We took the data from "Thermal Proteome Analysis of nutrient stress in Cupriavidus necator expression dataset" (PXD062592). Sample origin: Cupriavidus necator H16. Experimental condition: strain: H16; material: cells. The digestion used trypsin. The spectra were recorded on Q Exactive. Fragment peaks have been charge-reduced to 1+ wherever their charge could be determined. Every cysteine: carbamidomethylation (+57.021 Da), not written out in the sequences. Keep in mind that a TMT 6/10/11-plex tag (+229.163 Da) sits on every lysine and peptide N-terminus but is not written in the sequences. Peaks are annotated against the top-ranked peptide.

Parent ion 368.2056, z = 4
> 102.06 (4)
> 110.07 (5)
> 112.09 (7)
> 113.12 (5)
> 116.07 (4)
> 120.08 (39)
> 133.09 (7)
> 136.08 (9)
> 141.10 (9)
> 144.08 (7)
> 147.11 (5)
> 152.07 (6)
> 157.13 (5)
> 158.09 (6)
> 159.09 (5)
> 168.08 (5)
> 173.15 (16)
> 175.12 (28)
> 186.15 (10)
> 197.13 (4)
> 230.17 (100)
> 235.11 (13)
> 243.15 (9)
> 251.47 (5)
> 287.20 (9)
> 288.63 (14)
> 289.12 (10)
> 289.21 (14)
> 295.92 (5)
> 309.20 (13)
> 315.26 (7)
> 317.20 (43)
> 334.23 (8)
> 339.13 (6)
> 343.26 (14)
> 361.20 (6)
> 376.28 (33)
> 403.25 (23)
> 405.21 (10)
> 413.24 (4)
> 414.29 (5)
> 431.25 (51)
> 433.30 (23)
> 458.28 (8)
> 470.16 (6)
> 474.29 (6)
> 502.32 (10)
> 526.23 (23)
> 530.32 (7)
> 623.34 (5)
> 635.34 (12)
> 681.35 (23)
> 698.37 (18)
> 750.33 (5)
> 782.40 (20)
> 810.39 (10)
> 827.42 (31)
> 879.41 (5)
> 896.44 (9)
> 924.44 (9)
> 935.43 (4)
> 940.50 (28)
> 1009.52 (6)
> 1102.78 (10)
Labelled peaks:
  376.28 y_1 +K
  433.30 y_2 +G
  827.42 y_5 +E[+37.9469]NL
  940.50 y_6 +I
  317.20 b_1 +S
  431.25 b_2 +N
  530.32 b_3 +V
  810.39 b_5 +IE[+37.9469]
  924.44 b_6 +N
  405.21 y_5-H2O++
  413.24 b_2-H2O
  289.21 a_1
  403.25 a_2
  502.32 a_3
  782.40 a_5
  896.44 a_6
  230.17 whole tag
Candidate peptides:
#1 SNVIENLGK and a calcium ion in place of two protons (+37.947 Da), position not fixed by the fragments [probable, 90%]
Source protein: Trigger factor (tig, Q0KBK5)
Protein positions: 2-10